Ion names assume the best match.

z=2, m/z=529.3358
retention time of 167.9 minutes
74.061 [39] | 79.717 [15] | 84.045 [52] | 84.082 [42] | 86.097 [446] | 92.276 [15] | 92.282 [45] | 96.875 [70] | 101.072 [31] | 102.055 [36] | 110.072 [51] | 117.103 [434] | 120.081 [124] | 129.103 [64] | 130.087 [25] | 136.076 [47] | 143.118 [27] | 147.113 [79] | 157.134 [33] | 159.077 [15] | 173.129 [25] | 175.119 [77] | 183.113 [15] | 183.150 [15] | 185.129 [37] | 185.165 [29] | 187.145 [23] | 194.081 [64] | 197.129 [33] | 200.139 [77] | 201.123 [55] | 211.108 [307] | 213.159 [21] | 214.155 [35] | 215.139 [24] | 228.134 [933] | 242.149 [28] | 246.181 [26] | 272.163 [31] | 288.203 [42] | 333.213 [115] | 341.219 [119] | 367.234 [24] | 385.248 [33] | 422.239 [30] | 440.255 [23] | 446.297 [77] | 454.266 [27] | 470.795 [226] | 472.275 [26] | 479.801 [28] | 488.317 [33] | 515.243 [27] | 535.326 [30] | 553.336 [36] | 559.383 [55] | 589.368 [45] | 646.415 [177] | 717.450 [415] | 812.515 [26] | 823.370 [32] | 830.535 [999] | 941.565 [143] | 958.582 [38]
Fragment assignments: [(84.045, "imm(Q-17)"), (84.082, "imm(K-17)"), (86.097, "imm(L/I)"), (101.072, "imm(Q)"), (129.103, "y1-18"), (130.087, "y1-17"), (147.113, "y1"), (157.134, "int. LA-28"), (159.077, "int. AS"), (173.129, "int. SL-28"), (183.113, "int. SL-18"), (185.129, "int. LA"), (200.139, "a2"), (201.123, "int. SL"), (211.108, "b2-17"), (214.155, "int. QL-28"), (228.134, "b2"), (242.149, "int. QL"), (246.181, "y2"), (272.163, "int. LAS"), (333.213, "y3"), (341.219, "b3"), (446.297, "y4"), (470.795, "y9-18^2+"), (479.801, "y9^2+"), (559.383, "y5"), (646.415, "y6"), (717.450, "y7"), (830.535, "y8"), (941.565, "y9-17")]
Proposed sequence: VQLASLLSVK (prob. 99%)
Theoretical neutral mass: 1056.6543 Da
Mass error: +2.6 ppm
Matched intensity: 74%
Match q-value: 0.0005
Observed mass: 1056.657 Da
Stretches of unproven order: none

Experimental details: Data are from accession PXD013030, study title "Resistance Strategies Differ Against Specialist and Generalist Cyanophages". The peptides result from digestion with trypsin. The measurements used Q Exactive as the mass spectrometer and HCD for fragmentation.